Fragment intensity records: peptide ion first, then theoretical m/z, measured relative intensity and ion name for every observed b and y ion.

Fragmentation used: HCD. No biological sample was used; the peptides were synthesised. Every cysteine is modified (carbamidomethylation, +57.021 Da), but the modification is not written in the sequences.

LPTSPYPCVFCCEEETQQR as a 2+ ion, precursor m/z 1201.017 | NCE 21
-----
175.119 10 (y1+)
303.178 10 (y2+)
312.192 7 (b3+)
399.224 24 (b4+)
431.236 7 (y3+)
532.284 12 (y4+)
659.340 90 (b6+)
661.326 14 (y5+)
790.369 8 (y6+)
871.850 36 (y13++)
919.412 5 (y7+)
1001.908 100 (y15++)
1015.492 16 (b9+)
1045.424 58 (y16++)
1079.442 11 (y8+)
1095.948 32 (y17++)
1144.474 38 (y18++)
1162.560 14 (b10+)
1239.473 13 (y9+)
1386.541 22 (y10+)
1742.693 65 (y13+)
1869.749 6 (b15+)
-----

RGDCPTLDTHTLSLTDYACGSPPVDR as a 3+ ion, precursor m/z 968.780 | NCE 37
-----
175.119 57 (y1+)
195.111 1 (y3++)
290.146 5 (y2+)
329.157 36 (b3+)
344.148 3 (b6++)
458.203 4 (b8++)
486.267 10 (y4+)
489.187 14 (b4+)
508.727 8 (b9++)
577.256 36 (b10++)
583.320 48 (y5+)
618.769 63 (y11++)
627.780 45 (b11++)
669.293 6 (y12++)
670.352 12 (y6+)
684.322 10 (b12++)
687.288 10 (b6+)
727.373 27 (y7+)
727.838 14 (b13++)
784.380 3 (b14++)
800.372 13 (b7+)
825.893 6 (y15++)
887.404 29 (y8+)
892.418 16 (b16++)
915.399 100 (b8+)
958.441 24 (y9+)
1016.447 60 (b9+)
1121.504 36 (y10+)
1153.505 11 (b10+)
1236.531 23 (y11+)
1337.579 30 (y12+)
1450.663 10 (y13+)
1537.695 21 (y14+)
1650.779 8 (y15+)
1751.827 4 (y16+)
-----

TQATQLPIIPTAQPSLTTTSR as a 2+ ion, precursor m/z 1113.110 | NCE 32
-----
175.119 2 (y1+)
230.114 13 (b2+)
301.151 13 (b3+)
402.198 4 (b4+)
530.257 6 (b5+)
565.294 2 (y5+)
630.333 3 (y12++)
643.341 12 (b6+)
740.394 2 (b7+)
791.944 1 (y15++)
853.478 3 (b8+)
862.463 13 (y8+)
966.562 3 (b9+)
990.521 4 (y9+)
1061.559 2 (y10+)
1162.606 2 (y11+)
1259.659 78 (y12+)
1372.743 12 (y13+)
1485.827 3 (y14+)
1582.880 100 (y15+)
1695.964 9 (y16+)
1824.023 1 (y17+)
-----

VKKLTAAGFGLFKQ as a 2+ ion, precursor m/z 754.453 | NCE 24
-----
147.076 50 (y1+)
228.171 33 (b2+)
275.171 54 (y2+)
356.266 17 (b3+)
356.739 6 (b7++)
385.250 13 (b8++)
422.240 18 (y3+)
458.784 27 (b9++)
469.350 33 (b4+)
487.295 24 (b10++)
535.324 17 (y4+)
543.837 16 (b11++)
570.397 13 (b5+)
592.345 36 (y5+)
617.371 11 (b12++)
640.872 77 (y12++)
681.419 100 (b13++)
704.919 21 (y13++)
712.472 38 (b7+)
739.414 12 (y6+)
769.493 100 (b8+)
796.435 26 (y7+)
867.472 21 (y8+)
916.561 56 (b9+)
938.509 26 (y9+)
973.583 42 (b10+)
1039.557 58 (y10+)
1086.667 48 (b11+)
1152.641 48 (y11+)
1233.735 36 (b12+)
1280.736 33 (y12+)
1361.830 6 (b13+)
-----

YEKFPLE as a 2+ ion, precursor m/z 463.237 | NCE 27
-----
148.060 88 (y1+)
261.145 15 (y2+)
284.642 1 (b4++)
293.113 32 (b2+)
333.168 41 (b5++)
358.197 55 (y3+)
389.710 10 (b6++)
421.208 12 (b3+)
505.266 26 (y4+)
568.277 50 (b4+)
633.361 100 (y5+)
665.329 39 (b5+)
762.403 68 (y6+)
778.413 37 (b6+)
-----

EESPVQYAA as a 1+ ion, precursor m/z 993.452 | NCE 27
-----
161.092 13 (y2+)
452.214 42 (y4+)
542.246 36 (b5+)
648.335 100 (y6+)
670.304 55 (b6+)
735.367 39 (y7+)
833.368 93 (b7+)
904.405 47 (b8+)
-----